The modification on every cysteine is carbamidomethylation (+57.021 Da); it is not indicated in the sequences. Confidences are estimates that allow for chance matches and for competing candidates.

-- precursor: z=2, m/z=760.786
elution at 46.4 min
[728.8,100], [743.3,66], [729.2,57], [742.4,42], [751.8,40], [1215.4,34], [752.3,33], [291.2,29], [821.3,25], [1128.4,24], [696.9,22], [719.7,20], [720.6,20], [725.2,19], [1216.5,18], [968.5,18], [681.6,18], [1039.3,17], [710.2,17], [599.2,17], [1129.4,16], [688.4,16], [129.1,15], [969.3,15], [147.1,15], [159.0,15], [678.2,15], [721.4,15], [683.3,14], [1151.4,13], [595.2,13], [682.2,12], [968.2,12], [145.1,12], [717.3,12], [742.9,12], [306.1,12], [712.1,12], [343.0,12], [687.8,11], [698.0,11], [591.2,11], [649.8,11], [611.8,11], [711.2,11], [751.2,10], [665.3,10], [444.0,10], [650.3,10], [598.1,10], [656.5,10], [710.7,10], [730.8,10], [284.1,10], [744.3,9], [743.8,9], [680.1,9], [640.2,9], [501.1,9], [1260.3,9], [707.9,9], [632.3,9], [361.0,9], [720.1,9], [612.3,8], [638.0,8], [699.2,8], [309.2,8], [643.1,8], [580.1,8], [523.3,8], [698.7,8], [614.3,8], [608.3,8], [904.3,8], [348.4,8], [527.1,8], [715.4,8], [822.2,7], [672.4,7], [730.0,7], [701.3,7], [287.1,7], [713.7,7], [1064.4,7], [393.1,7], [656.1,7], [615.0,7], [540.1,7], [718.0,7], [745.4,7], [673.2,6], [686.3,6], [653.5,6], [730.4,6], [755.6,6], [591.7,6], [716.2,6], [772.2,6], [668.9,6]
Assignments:
147.1: y1
284.1: y2
591.2: y4
821.3: y6
968.5: y7
1128.4: y8
1215.4: y9
608.3: y9^2+
159.0: b2
306.1: b3
393.1: b4
129.1: y1-18
701.3: y11-18^2+
682.2: b6-18
751.8: precursor-18^2+
822.2: y6 isotope
1129.4: y8 isotope
1216.5: y9 isotope
Match: TGM(ox)SCFTEM(ox)CHK
Match probability: 0.99
Other candidates: none in contention
Molecular formula: C59H93N17O22S4
Monoisotopic mass: 1519.5564 Da
Bonds covered: 8 of 11
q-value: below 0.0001
Protein's organism: Mus musculus
Measured neutral mass: 1519.557 Da
Residues whose order the peaks leave open: T1-G2, T7-E8, M9-C10

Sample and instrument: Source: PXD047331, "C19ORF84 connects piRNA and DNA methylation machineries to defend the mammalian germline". Biological source: Mus musculus. The enzyme used for digestion was trypsin. Instrument used: Orbitrap Fusion Lumos. Fragmentation used: HCD. MS2 resolution: low (0.5 m/z tolerance).